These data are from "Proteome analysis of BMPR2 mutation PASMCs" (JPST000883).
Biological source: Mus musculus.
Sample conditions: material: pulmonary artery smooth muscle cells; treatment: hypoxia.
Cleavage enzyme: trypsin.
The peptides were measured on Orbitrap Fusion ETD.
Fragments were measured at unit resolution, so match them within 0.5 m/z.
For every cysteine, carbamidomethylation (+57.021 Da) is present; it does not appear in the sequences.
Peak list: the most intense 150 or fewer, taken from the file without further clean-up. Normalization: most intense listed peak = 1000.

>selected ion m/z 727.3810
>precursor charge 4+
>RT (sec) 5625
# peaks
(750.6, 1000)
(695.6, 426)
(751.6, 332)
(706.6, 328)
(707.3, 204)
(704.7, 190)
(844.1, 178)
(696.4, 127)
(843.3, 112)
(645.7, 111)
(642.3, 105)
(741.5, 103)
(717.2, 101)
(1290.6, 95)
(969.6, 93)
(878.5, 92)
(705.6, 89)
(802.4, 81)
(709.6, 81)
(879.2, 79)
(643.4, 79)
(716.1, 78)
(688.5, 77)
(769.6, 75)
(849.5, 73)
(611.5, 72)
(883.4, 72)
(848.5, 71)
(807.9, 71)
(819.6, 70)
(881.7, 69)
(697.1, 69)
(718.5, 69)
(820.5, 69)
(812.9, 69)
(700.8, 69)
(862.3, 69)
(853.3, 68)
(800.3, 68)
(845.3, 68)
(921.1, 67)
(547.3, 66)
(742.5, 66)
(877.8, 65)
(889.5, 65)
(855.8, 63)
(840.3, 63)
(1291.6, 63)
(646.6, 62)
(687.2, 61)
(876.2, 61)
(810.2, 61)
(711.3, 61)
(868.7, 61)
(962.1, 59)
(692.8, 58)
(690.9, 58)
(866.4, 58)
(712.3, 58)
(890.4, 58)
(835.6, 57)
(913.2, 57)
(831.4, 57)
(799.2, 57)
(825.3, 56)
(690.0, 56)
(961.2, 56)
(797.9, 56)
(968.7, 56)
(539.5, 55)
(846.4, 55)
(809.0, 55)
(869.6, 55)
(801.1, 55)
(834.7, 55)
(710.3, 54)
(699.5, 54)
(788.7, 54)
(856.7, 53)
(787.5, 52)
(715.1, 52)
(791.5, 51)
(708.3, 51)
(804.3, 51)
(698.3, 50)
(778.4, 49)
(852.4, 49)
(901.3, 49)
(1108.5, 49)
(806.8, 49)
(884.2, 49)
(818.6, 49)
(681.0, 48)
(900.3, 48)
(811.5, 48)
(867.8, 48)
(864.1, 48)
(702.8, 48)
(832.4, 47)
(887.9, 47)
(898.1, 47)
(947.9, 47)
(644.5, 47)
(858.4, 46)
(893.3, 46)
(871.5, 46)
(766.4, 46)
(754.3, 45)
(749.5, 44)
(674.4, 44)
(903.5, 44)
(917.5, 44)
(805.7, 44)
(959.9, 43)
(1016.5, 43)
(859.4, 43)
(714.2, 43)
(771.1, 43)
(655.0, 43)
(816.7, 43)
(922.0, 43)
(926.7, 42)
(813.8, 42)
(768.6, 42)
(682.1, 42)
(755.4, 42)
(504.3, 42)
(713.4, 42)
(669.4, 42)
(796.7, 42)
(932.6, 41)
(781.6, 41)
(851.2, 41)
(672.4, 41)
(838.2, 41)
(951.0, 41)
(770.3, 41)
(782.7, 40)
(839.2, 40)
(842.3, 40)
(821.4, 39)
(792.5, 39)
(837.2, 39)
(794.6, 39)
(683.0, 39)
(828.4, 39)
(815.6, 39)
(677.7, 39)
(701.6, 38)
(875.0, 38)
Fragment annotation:
| m/z | ion |
|---|---|
| 547.3 | y_5 |
| 717.2 | y_7 +GI |
| 831.4 | y_8 +N |
| 750.6 | y_14++ |
| 843.3 | y_16++ +SV |
| 504.3 | b_5 |
| 704.7 | b_13++ |
| 642.3 | y_6-H2O |
| 741.5 | y_14-H2O++ |
| 1290.6 | b_12-H2O |
| 695.6 | b_13-H2O++ |
Rank 1: GLYGINEDVFLSVPCILGQNGISDVVK
Est. probability: 0.90
Alternative assignments: none
PTMs: only the fixed ones
Formula: C130H208N32O41S
Precursor error: +1.8 ppm
Matched intensity: 21%
Backbone bonds with an ion: 6 of 26
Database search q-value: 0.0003
Protein: L-lactate dehydrogenase A chain (Ldha, P06151)